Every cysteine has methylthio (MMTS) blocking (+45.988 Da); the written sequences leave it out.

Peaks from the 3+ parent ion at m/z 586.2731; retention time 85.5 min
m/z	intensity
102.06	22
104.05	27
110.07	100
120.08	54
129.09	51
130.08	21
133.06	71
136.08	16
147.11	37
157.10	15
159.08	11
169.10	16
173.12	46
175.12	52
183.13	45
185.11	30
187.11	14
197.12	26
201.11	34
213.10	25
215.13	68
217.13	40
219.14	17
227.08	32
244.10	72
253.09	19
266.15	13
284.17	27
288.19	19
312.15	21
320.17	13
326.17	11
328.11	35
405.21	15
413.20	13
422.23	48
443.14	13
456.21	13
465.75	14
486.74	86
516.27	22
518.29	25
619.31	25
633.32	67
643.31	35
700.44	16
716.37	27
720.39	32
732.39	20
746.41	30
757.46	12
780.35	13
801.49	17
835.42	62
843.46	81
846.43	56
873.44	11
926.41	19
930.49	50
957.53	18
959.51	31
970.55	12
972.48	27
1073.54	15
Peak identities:
mz,ion
102.06,Imm-E
104.05,Imm-M
110.07,Imm-H
244.10,b(2)
284.17,y(2)
516.27,y(4)
643.31,y(11)++
716.37,y(6)
1073.54,y(9)
Top candidate: DQLDPDDLETVTMHK
Certainty: 0.90
Formula: C73H117N19O29S | Theoretical neutral mass: 1755.7985 Da | Protein match: UDP-glucose ceramide glucosyltransferase-like 1 (UGGT1, A0A8V1A016) | Position in protein: 621-635 | Organism: Gallus gallus | Order not fixed by the main ion series: D1-Q2, L3-D4, P5-D6, D7-E9, T10-V11, T12-M13, H14-K15

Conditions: The biological material was derived from Gallus gallus. Sample details: strain: specific-pathogen-free White Leghorn; material: spleen; time: 4 days post-infection. Proteolysis: trypsin. Instrument used: Q Exactive.